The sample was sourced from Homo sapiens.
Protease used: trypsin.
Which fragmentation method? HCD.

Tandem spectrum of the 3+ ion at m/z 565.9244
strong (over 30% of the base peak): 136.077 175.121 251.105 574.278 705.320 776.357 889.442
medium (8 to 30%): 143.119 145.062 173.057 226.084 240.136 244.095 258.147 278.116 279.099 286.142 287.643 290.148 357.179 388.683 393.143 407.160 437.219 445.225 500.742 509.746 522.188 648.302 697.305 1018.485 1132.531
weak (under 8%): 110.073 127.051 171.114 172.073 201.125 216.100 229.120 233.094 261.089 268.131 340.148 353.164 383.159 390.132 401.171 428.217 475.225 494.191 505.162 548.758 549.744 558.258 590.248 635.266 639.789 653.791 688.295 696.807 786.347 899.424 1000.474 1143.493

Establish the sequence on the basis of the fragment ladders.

The precursor m/z of 565.9244 at charge 3+ translates to a neutral mass of 1694.751 Da.

Start at 19.018 (water plus a proton) and follow the y series from the C-terminus:
y1 175.121: +156.103 = R
y2 290.148: +115.027 = D
y3 437.219: +147.071 = F
y4 574.278: +137.059 = H
y5 705.320: +131.042 = M
y6 776.357: +71.037 = A
y7 889.442: +113.085 = L/I
y8 1018.485: +129.043 = E
y9 1132.531: +114.046 = N
How far from the last y ion to MH+? 563.23 = residues left unassigned

b series (read from the N-terminus; start 1.007, a proton):
b2 173.057: +172.050 = a gap that may be D + G (this step gives no order)
b3 286.142: +113.085 = L/I
b4 401.171: +115.029 = D

Between the cleavages of b 401.171 and y 1132.531, by the precursor mass: 163.06 = Y

Result: {172.050}LDYNELAMHFDR, incomplete where a mass is shown. Any L could be I.

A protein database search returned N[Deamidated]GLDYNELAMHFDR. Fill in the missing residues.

172.050 Da is N[Deamidated]G, whose residues add up to 172.048.
Total: 1694.736 Da calculated, 1694.751 Da from the precursor.

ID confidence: 0.99
Peaks accounted for: 175.121 y1; 290.148 y2; 437.219 y3; 574.278 y4; 287.643 y4²⁺; 705.320 y5; 353.164 y5²⁺; 776.357 y6; 388.683 y6²⁺; 889.442 y7; 445.225 y7²⁺; 1018.485 y8; 509.746 y8²⁺; 1132.531 y9; 648.302 y10²⁺; 173.057 b2; 286.142 b3; 401.171 b4; 688.295 y5-NH3; 1000.474 y8-H2O; 500.742 y8-H2O²⁺; 558.258 y9-NH3²⁺; 639.789 y10-NH3²⁺; 696.807 y11-H2O²⁺; 697.305 y11-NH3²⁺; 268.131 b3-H2O; 383.159 b4-H2O; 145.062 a2; 258.147 a3; 143.119 int(GL-CO); 171.114 int(GL); 201.125 int(LD-CO); 216.100 int(NE-CO); 226.084 int(NE-H2O); 229.120 int(LD); 244.095 int(NE); 251.105 int(DY-CO); 278.116 int(YN); 279.099 int(DY); 340.148 int(AMH); 357.179 int(NEL); 393.143 int(DYN); 407.160 int(YNE); 428.217 int(NELA); 522.188 int(DYNE); 110.073 immonium H; 136.077 immonium Y